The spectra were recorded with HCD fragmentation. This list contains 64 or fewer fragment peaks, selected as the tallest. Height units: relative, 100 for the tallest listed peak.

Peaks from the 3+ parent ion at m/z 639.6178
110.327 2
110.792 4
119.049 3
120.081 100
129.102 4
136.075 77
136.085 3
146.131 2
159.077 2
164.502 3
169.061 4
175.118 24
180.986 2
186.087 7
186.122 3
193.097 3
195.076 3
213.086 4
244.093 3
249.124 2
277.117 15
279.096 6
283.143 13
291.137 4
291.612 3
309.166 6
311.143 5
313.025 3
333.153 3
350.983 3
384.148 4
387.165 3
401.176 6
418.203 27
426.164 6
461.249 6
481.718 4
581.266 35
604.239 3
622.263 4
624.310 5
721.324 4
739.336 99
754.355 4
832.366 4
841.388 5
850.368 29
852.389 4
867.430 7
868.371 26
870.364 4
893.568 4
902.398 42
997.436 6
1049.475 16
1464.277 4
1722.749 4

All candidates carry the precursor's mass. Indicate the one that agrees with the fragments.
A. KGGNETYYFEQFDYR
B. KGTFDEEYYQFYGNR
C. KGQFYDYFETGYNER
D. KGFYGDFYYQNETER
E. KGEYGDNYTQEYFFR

C

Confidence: 99%
Explained peaks:
mz,ion
120.081,imm F
739.336,b6
136.075,imm Y
902.398,b7
581.266,y4
850.368,y7-H2O
418.203,y3
868.371,y7
175.118,y1
1049.475,b8
277.117,internal FE
186.087,internal GQ
401.176,y3-NH3
426.164,internal FYD
461.249,b4
279.096,internal YD
997.436,y8-H2O
624.310,b5
721.324,b6-H2O
291.137,y4(2+)
333.153,internal GQF
244.093,internal NE
186.122,b2
249.124,internal FE-CO
159.077,internal TG